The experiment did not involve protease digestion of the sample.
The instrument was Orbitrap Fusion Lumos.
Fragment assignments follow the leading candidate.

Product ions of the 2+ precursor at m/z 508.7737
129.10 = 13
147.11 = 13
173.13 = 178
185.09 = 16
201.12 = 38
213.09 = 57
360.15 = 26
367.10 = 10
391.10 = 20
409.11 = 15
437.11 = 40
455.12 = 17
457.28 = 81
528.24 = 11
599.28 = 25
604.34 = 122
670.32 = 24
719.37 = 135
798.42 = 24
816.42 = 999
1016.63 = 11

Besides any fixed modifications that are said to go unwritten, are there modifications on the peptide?
No reportable modification.

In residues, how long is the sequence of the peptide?
Residues: 10.

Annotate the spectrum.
[(816.42, "y8"), (173.13, "a2"), (719.37, "y7"), (604.34, "y6"), (457.28, "y5"), (213.09, "internal PD"), (201.12, "b2"), (360.15, "internal PDF"), (599.28, "internal PDFPAA"), (798.42, "y8-H2O"), (185.09, "internal PD-CO"), (129.10, "y1-H2O"), (147.11, "y1"), (528.24, "internal PDFPA")]

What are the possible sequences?
* SLPDFPAAAK, secure, 99%

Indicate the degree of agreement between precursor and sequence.
Theory gives m/z 508.7742; the error is then -1.0 ppm.

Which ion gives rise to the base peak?
The signal at m/z 816.42 corresponds to y8, namely the last 8 residues (PDFPAAAK), charge 1+.

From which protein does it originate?
Protein NLRC5 (NLRC5, Q86WI3), residues 1090 to 1099.